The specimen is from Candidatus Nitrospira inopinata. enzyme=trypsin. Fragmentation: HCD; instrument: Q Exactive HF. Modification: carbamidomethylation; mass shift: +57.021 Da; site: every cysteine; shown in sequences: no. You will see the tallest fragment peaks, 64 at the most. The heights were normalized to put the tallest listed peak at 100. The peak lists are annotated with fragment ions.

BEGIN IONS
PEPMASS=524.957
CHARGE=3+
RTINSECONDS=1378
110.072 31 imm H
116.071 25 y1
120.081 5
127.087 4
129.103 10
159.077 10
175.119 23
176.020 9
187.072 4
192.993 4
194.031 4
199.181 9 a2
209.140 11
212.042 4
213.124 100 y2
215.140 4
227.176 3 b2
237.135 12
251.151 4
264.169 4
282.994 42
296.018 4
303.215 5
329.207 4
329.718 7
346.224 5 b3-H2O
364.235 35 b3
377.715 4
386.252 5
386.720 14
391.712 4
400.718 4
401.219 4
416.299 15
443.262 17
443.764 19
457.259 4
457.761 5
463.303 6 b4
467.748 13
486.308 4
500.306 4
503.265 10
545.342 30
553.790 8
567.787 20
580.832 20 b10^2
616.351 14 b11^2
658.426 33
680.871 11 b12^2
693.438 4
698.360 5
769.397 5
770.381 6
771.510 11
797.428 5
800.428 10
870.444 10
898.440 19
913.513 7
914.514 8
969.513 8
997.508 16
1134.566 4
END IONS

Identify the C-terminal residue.
Residue: proline (P).

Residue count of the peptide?
Residues: 14.

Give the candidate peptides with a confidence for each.
LLHVQAVRQDAEPP
Confidence: 99%

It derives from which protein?
Protein translocase subunit SecA (secA, A0A0S4KQK9), residues 837 to 850.

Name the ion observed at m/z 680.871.
The signal at m/z 680.871 is annotated b12^2: the first 12 residues (LLHVQAVRQDAE), charge 2+.

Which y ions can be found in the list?
y1 and y2.

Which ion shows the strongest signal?
The annotation at m/z 213.124 is y2, which stands for the last 2 residues (PP), charge 1+.